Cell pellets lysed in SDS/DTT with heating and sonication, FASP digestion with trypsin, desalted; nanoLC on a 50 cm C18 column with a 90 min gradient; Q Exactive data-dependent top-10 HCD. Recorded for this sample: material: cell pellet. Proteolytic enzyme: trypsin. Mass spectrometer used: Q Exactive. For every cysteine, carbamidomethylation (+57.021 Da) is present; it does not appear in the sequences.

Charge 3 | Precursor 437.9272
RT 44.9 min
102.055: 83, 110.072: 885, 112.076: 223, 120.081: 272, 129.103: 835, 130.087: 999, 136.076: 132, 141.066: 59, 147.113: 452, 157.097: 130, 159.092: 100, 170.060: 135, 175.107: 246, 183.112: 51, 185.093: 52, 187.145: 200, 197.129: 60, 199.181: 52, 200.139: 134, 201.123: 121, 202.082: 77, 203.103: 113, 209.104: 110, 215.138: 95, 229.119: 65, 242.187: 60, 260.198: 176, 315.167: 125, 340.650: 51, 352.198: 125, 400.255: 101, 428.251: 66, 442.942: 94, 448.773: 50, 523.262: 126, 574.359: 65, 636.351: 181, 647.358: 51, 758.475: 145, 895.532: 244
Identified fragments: 110.072 = immonium H, 129.103 = y1-H2O+, 130.087 = y1-NH3+, 147.113 = y1+, 175.107 = a2+, 183.112 = int(LS-H2O), 185.093 = b2-H2O+, 187.145 = y3++, 197.129 = int(TL-H2O), 201.123 = int(LS), 202.082 = int(SN), 203.103 = b2+, 209.104 = int(HA), 215.138 = int(TL), 242.187 = y2-H2O+, 260.198 = y2+, 315.167 = int(LSN), 352.198 = int(TLH), 428.251 = int(LSNI), 574.359 = y5+, 758.475 = y7+, 895.532 = y8+
Proposed peptides:
1. TTTLHALSNIIK 99%
Modified residues: none; Monoisotopic mass: 1310.7558 Da; Cleavages seen: 7 of 11; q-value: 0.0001; Protein match: ABC transporter ATP-binding protein (FUT82_10775, A0AAE6M784); Order not fixed by the main ion series: T3-L4, A6-L7, S8-N9